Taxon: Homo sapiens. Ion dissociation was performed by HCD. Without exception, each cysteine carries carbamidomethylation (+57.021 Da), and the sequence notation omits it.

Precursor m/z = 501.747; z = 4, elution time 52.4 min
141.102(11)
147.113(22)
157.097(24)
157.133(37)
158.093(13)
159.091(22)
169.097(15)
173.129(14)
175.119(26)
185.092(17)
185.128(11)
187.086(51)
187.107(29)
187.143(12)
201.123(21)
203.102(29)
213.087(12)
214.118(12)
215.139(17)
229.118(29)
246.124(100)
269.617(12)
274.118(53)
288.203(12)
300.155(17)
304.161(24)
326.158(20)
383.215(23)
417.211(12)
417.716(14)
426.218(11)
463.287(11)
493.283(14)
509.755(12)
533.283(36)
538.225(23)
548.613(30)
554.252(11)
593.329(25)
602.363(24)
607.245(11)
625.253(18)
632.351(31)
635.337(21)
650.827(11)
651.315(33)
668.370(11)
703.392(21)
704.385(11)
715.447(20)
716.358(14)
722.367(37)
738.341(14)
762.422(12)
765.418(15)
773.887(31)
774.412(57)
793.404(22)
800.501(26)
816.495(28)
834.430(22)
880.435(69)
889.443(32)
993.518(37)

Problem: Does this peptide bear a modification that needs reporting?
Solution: Negative.

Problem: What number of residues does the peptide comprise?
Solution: The peptide is 19 residues long.

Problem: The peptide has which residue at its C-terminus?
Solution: Lysine (K)

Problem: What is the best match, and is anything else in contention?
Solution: SWSPDSTHLLSASGDKTSK
How sure: firm, 99%

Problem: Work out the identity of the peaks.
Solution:
y1	147.113
y4	463.287
y6	635.337
y7	722.367
y8	793.404
y9	880.435
y10	993.518
y15²⁺	773.887
y16³⁺	548.613
b2	274.118
a2	246.124
int PDSTH	538.225
imm W	159.091